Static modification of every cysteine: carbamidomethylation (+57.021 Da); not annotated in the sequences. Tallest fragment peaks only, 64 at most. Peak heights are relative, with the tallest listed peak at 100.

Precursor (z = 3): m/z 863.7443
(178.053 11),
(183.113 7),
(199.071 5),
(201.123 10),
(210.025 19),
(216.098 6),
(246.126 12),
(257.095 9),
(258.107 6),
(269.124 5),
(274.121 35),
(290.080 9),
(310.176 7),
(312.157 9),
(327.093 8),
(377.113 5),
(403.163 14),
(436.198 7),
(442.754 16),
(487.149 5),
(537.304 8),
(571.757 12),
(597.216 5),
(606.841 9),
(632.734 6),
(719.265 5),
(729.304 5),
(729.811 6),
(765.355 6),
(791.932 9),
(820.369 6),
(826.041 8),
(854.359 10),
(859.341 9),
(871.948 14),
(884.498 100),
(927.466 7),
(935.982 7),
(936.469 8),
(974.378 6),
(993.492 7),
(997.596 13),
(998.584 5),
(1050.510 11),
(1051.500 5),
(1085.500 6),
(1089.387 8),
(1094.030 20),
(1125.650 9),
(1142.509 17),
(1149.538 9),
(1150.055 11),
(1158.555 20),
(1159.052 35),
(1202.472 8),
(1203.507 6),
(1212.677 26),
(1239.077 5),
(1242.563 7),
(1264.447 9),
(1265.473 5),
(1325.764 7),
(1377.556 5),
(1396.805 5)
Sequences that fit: {"LCESNDQCGEALSQIPHLNLYK": "99%"}
Mods: only the fixed ones
Precursor mass error: +4.3 ppm
Share of listed intensity explained: 68%
Backbone bonds with an ion: 16 of 21
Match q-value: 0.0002
From protein: Zinc finger protein 555 (ZNF555, Q8NEP9)
Taxon: Homo sapiens
Observed mass: 2588.211 Da
Fragment assignments:
int. LS-18 183.113
int. LS 201.123
int. SQ 216.098
a2 246.126
int. GEA 258.107
b2 274.121
int. CE 290.080
y2 310.176
int. CES 377.113
b3 403.163
y7(2+) 442.754
y4 537.304
y10(2+) 606.841
b6 719.265
y14(2+) 791.932
y21(3+) 826.041
y15(2+) 871.948
y7 884.498
y16-17(2+) 927.466
y16(2+) 935.982
y17(2+) 993.492
y8 997.596
y18(2+) 1050.510
y19-17(2+) 1085.500
y19(2+) 1094.030
y9 1125.650
y20-18(2+) 1149.538
y20-17(2+) 1150.055
y20(2+) 1158.555
y20(2+) M+1 1159.052
y10 1212.677
b11 1264.447
y11 1325.764
b12 1377.556
y12 1396.805

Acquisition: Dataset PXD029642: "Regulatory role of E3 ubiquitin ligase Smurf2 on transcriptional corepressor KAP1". The biological source of the sample is Homo sapiens. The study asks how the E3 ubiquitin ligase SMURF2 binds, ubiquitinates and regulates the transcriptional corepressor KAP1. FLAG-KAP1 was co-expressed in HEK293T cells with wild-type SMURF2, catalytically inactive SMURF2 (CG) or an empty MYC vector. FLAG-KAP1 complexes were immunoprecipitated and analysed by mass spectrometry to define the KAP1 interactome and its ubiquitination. Recorded for this sample: strain: HEK293T; material: cells; genotype: FLAG-KAP1 overexpression. Proteolysis was carried out with trypsin. MS2 spectra: HCD, acquired on Q Exactive.